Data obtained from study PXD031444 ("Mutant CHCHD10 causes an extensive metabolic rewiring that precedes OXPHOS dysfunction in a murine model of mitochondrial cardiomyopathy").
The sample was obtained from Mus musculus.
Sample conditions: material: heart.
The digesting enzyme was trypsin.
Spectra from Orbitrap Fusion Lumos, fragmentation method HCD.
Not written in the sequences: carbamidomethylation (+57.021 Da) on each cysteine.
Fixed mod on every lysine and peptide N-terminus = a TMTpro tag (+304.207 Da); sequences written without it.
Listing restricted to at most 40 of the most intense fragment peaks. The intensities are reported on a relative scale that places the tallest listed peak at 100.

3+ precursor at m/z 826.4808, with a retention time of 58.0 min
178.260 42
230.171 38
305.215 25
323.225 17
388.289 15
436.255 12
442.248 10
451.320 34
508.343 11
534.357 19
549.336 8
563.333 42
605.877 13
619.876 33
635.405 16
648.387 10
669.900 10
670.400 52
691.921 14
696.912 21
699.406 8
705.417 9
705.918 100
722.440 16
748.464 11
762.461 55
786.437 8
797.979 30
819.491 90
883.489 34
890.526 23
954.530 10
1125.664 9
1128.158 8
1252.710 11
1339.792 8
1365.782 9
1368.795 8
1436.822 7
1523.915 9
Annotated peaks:
| m/z | ion |
|---|---|
| 451.320 | y1 +K |
| 699.406 | y3 +TM(+15.99) |
| 786.437 | y4 +S |
| 883.489 | y5 +P |
| 442.248 | y5^2 |
| 954.530 | y6 +A |
| 436.255 | b1 +M |
| 1125.664 | b4 +QKE |
| 563.333 | b4^2 |
| 619.876 | b5^2 +I |
| 1339.792 | b6 +T |
| 670.400 | b6^2 |
| 705.918 | b7^2 +A |
| 1523.915 | b8 +L |
| 762.461 | b8^2 |
| 797.979 | b9^2 +A |
| 534.357 | y2-64 |
| 635.405 | y3-64 |
| 722.440 | y4-64 |
| 819.491 | y5-64 |
| 890.526 | y6-64 |
| 696.912 | b7-18^2 |
| 305.215 | tag ion |
Candidate peptides: {"MQKEITALAPSTM(+15.99)K": "99%"}
Modified residues: oxidation on M13; Matched intensity: 73%; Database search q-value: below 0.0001; Order taken from the database: Q2-E4, T12-M13